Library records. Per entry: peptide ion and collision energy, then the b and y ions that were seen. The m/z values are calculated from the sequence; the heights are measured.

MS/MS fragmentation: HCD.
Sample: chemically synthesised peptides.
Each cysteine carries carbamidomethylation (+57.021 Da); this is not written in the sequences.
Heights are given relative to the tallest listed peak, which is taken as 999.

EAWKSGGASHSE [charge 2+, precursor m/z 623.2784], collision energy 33
148.06	120	y1
201.09	50	b2
235.09	190	y2
294.12	30	y6(2+)
372.15	390	y3
387.17	220	b3
430.20	220	y9(2+)
459.18	170	y4
506.24	160	b10(2+)
523.24	140	y10(2+)
530.22	30	y5
549.75	250	b11(2+)
558.76	140	y11(2+)
602.29	130	b5
644.26	270	y7
659.31	30	b6
731.30	999	y8
787.37	30	b8
859.39	569	y9
874.41	100	b9
1011.46	20	b10
1045.47	80	y10

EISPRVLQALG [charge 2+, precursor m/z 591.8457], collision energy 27
189.12	270	y2
243.13	130	b2
260.16	60	y3
330.17	40	b3
388.22	30	y4
427.27	10	y8(2+)
462.27	200	b8(2+)
497.79	430	b9(2+)
554.33	40	b10(2+)
583.32	20	b5
682.39	30	b6
795.47	100	b7
853.53	140	y8
923.53	270	b8
940.56	320	y9
994.57	999	b9

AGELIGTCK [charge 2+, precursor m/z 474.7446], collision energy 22
129.07	130	b2
147.11	20	y1
258.11	420	b3
289.65	30	y5(2+)
307.14	50	y2
346.19	20	y6(2+)
371.19	420	b4
408.19	70	y3
410.72	50	y7(2+)
439.23	40	y8(2+)
465.21	999	y4
484.28	180	b5
541.30	20	b6
578.30	679	y5
691.38	340	y6
820.42	80	y7
877.44	90	y8

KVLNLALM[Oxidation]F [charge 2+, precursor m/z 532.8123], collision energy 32
166.09	500	y1
228.17	30	b2
313.12	539	y2
320.21	150	b6(2+)
341.25	70	b3
376.76	60	b7(2+)
426.21	100	y3
450.27	30	b8(2+)
455.30	60	b4
568.38	280	b5
639.42	779	b6
752.50	999	b7
899.54	150	b8

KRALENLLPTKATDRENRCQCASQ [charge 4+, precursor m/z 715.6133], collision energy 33
147.08	250	y1
234.11	80	y2
356.71	80	b6(2+)
413.25	190	b7(2+)
469.32	20	b4
469.79	40	b8(2+)
598.37	50	b5
641.29	130	y16(3+)
654.78	130	y10(2+)
712.41	150	b6
798.34	130	y13(2+)
825.49	270	b7
862.38	140	y14(2+)
912.91	120	y15(2+)
938.58	90	b8
961.43	999	y16(2+)
1017.98	50	y17(2+)

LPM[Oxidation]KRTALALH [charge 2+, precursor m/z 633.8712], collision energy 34
156.08	999	y1
211.14	10	b2
269.16	140	y2
340.20	40	y3
499.79	80	b9(2+)
556.34	30	b10(2+)
577.33	120	y10(2+)
625.37	40	y6
781.47	10	y7
814.46	10	b7
909.56	20	y8
927.54	20	b8
998.58	110	b9
1056.60	10	y9
1111.67	170	b10

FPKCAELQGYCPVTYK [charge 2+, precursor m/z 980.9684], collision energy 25
147.11	20	y1
310.18	150	y2
373.22	210	b3
411.22	280	y3
533.25	90	b4
604.29	100	b5
607.34	320	y5
733.33	150	b6
767.38	190	y6
826.38	30	b14(2+)
846.42	300	b7
858.91	999	y14(2+)
907.43	380	y15(2+)
907.92	310	b15(2+)
974.48	300	b8
987.46	420	y8
1115.52	210	y9
1194.56	120	b10
1228.60	90	y10
1354.59	130	b11
1357.65	80	y11
1550.71	50	b13
1588.71	120	y13

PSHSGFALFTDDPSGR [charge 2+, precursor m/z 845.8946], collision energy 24
322.15	100	b3
409.18	120	b4
416.23	999	y4
466.20	70	b5
531.25	230	y5
613.27	170	b6
684.31	180	b7
685.32	30	y13(2+)
747.33	160	y7
753.85	589	y14(2+)
797.39	360	b8
894.40	320	y8
944.46	130	b9
1007.48	320	y9
1045.51	30	b10
1078.52	230	y10
1160.54	130	b11
1225.58	90	y11
1275.56	470	b12
1282.61	190	y12
1369.64	210	y13

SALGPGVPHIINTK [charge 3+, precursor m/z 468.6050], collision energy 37
147.11	140	y1
159.08	440	b2
248.16	150	y2
272.16	60	b3
294.69	10	y5(2+)
329.18	40	b4
362.20	240	y3
363.22	260	y6(2+)
411.75	430	y7(2+)
461.28	190	y8(2+)
475.29	420	y4
489.79	30	y9(2+)
538.32	80	y10(2+)
566.83	30	y11(2+)
588.37	340	y5
725.43	170	y6
822.48	999	y7
921.55	30	y8
978.57	60	y9

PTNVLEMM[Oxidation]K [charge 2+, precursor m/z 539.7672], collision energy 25
147.11	110	y1
199.11	539	b2
294.15	140	y2
313.15	320	b3
412.22	450	b4
425.19	260	y3
440.72	10	y7(2+)
491.24	60	y8(2+)
525.30	140	b5
554.23	370	y4
654.35	150	b6
667.32	799	y5
766.38	300	y6
785.39	70	b7
880.43	999	y7
932.42	50	b8
981.47	629	y8

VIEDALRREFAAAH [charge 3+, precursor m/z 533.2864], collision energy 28
156.08	999	y1
213.16	111	b2
571.31	111	y10(2+)
686.37	222	b12(2+)
693.35	333	y12(2+)
721.89	999	b13(2+)
749.89	111	y13(2+)